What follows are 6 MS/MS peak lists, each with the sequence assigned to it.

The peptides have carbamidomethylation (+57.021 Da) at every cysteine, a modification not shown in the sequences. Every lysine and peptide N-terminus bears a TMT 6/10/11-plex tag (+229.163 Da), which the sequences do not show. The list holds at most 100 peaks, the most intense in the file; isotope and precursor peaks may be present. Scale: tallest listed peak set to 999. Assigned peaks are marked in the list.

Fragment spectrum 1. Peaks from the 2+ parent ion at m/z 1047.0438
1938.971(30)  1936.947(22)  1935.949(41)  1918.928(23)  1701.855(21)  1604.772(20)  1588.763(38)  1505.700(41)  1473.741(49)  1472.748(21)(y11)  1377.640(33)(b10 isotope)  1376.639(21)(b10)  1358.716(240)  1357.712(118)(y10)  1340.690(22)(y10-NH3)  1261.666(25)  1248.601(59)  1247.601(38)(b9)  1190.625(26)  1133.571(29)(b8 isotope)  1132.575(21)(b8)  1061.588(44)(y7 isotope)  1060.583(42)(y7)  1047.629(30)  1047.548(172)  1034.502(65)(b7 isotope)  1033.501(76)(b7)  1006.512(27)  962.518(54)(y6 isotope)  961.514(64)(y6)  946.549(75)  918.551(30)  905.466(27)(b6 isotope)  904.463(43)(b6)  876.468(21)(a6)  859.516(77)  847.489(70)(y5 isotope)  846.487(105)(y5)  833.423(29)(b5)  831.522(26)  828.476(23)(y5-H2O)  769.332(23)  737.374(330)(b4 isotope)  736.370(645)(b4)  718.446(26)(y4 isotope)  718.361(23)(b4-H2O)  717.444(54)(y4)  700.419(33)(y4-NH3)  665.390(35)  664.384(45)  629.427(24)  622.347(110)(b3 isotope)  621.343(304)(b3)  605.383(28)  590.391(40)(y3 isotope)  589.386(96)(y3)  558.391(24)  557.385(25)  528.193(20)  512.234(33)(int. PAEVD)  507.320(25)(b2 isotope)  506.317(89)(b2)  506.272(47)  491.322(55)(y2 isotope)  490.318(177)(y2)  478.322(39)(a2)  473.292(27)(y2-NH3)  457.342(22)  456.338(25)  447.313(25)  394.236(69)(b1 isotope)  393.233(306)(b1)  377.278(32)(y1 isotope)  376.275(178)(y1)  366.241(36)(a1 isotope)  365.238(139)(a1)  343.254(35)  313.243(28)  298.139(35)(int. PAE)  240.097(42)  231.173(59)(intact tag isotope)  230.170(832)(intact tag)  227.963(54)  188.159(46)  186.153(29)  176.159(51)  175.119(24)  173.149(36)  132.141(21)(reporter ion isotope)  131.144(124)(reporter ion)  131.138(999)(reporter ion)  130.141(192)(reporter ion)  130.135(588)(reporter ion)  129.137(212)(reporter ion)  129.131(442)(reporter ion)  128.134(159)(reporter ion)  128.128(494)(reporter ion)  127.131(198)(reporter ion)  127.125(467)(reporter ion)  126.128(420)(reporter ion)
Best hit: YIDDPAEVDEQVNK
Certainty: near certain
Mods: only the fixed ones | Intensity explained: 84% | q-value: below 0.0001 | Species: Drosophila melanogaster

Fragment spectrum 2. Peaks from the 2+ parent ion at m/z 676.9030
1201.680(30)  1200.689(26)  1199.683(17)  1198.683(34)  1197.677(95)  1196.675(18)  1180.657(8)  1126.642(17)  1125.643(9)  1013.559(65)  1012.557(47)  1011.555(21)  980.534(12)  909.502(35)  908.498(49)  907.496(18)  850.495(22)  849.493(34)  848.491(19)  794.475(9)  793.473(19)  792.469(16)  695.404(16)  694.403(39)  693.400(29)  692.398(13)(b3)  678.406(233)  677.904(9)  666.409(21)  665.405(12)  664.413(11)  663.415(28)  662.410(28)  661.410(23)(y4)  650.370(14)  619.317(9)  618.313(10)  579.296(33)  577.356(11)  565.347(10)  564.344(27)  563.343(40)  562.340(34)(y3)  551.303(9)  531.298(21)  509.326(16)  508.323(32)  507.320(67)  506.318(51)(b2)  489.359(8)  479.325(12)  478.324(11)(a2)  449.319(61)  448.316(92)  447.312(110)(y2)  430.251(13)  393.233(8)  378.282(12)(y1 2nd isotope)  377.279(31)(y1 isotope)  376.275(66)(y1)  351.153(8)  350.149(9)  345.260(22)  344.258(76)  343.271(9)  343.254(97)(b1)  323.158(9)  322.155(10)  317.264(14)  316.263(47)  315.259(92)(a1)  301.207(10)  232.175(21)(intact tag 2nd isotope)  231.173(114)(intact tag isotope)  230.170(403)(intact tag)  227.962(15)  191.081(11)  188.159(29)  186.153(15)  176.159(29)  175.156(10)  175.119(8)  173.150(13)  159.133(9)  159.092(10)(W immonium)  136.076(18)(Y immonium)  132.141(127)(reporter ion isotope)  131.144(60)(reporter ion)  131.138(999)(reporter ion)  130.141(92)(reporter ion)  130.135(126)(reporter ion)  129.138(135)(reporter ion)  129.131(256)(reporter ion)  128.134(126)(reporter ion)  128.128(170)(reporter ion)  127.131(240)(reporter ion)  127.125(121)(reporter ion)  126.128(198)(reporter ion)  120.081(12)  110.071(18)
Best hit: IYWVDAK
Certainty: near certain
Mods: only the fixed ones | Intensity explained: 66% | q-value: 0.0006

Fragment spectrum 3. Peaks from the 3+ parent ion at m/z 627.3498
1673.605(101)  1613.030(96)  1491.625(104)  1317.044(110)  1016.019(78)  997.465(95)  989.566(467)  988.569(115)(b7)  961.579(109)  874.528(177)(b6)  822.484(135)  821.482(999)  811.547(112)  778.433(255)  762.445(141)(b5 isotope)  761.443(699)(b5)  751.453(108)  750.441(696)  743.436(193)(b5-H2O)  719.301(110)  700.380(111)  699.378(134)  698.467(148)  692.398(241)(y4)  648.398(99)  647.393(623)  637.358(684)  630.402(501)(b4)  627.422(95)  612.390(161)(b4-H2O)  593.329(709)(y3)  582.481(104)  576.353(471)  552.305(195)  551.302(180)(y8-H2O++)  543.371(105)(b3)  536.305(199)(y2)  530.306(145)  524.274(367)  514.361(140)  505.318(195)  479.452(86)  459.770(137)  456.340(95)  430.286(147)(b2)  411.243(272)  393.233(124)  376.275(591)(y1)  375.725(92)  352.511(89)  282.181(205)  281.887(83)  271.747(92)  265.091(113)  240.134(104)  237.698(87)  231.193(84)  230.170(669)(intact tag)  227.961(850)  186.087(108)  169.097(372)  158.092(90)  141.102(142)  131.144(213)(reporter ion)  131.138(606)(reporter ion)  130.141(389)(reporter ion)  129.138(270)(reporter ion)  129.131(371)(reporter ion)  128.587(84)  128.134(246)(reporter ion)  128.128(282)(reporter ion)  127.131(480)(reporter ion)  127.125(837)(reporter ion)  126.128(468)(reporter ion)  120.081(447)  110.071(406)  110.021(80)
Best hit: SILSMINAEVGCK
Certainty: near certain
Mods: only the fixed ones | Intensity explained: 44% | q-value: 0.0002 | Species: Drosophila melanogaster

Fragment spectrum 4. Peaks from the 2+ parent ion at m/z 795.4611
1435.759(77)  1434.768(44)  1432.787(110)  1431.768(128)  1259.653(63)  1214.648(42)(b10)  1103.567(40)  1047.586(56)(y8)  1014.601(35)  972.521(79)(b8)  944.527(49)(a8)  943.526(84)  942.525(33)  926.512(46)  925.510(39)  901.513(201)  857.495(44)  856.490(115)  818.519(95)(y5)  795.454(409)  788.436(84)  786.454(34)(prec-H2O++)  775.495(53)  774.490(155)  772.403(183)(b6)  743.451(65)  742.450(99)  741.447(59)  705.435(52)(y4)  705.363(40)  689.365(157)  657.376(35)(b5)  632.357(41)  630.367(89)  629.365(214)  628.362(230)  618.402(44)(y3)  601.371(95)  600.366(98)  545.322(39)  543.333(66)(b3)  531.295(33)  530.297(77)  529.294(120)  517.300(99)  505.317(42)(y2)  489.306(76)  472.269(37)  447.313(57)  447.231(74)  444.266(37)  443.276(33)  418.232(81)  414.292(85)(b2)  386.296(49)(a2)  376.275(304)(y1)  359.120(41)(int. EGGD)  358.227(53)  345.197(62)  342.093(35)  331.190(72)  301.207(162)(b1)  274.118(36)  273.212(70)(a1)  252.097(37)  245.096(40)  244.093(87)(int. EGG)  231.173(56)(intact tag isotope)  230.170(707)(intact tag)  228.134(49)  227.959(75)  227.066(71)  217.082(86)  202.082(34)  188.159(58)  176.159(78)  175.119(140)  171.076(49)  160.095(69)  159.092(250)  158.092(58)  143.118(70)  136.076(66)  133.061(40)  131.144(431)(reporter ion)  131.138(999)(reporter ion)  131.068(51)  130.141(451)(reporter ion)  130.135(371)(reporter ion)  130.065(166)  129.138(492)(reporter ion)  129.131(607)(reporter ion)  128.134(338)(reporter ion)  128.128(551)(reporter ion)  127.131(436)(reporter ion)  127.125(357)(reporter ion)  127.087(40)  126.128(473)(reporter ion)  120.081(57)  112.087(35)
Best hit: AIEGGDLSLEK
Certainty: near certain
Mods: only the fixed ones | Intensity explained: 58% | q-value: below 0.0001 | Species: Drosophila melanogaster

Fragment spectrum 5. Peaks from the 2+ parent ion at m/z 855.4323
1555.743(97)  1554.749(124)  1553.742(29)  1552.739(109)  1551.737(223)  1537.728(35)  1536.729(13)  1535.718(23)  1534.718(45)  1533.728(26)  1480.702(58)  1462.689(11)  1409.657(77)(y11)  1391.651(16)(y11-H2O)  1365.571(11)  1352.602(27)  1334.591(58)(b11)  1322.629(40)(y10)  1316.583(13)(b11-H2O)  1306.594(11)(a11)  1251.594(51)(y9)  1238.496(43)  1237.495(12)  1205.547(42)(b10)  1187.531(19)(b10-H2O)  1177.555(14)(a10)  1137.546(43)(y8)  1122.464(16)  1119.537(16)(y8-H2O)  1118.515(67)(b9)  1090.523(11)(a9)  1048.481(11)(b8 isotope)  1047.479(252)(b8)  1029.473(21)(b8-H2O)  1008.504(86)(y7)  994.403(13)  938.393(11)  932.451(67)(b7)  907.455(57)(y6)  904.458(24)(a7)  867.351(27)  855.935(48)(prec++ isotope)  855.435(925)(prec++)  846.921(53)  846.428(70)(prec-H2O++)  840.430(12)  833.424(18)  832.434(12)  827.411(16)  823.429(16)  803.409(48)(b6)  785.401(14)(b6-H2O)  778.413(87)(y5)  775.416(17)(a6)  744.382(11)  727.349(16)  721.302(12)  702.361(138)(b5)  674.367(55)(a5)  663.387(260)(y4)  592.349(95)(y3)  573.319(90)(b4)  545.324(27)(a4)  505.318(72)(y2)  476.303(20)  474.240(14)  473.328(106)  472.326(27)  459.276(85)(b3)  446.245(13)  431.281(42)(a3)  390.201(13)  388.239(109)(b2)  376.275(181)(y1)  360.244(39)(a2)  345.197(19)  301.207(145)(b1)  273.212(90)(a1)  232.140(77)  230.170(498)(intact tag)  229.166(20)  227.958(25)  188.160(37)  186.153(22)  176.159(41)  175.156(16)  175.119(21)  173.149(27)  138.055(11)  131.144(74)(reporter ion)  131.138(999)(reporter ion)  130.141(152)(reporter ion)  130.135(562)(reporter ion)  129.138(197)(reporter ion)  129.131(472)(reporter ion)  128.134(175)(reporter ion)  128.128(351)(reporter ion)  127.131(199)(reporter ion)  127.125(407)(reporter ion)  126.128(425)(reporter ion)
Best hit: ASANETEDASEK
Certainty: near certain
Mods: only the fixed ones | Intensity explained: 83% | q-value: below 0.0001

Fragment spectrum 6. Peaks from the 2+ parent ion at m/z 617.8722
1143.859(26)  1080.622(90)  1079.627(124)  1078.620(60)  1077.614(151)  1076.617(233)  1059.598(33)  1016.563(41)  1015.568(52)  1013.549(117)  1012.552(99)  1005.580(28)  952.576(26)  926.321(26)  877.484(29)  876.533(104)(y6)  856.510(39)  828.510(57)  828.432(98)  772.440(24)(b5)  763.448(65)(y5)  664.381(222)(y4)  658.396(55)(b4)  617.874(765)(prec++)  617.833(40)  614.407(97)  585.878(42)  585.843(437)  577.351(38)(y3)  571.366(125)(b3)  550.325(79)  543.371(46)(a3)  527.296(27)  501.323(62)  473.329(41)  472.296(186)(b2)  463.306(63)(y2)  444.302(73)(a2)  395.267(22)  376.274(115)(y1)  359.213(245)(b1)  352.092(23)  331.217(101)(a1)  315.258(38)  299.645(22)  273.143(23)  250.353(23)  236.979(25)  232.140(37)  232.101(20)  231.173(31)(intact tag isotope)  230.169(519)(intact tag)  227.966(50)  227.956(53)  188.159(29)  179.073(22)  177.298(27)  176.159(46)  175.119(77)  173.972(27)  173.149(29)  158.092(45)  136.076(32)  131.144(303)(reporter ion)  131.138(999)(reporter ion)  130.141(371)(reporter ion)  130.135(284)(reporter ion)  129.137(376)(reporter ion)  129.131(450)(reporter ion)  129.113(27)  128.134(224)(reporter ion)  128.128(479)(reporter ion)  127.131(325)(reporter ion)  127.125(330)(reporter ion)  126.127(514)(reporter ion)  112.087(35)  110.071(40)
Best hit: ELVSNSK
Certainty: near certain
Mods: only the fixed ones | Intensity explained: 72% | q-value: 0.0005 | Species: Drosophila melanogaster

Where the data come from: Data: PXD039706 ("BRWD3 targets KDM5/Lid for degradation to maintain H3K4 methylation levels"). The sample was obtained from Drosophila melanogaster. 18-24 h embryos lysed in NP40 buffer; anti-HA magnetic bead IP; methanol/chloroform precipitation, trypsin digestion, TMT10plex labelling, pooled; MudPIT (C18/SCX) nanoLC-MS/MS with data-dependent HCD on Orbitrap. Recorded for this sample: material: embryos; time: 18-24 h after egg laying; extract: anti-HA immunoprecipitation; mixed conditions: BRWD3-HA IP and Oregon-R control IP, 3 replicates each. Digestion protease: trypsin. Measured on Orbitrap Fusion (HCD).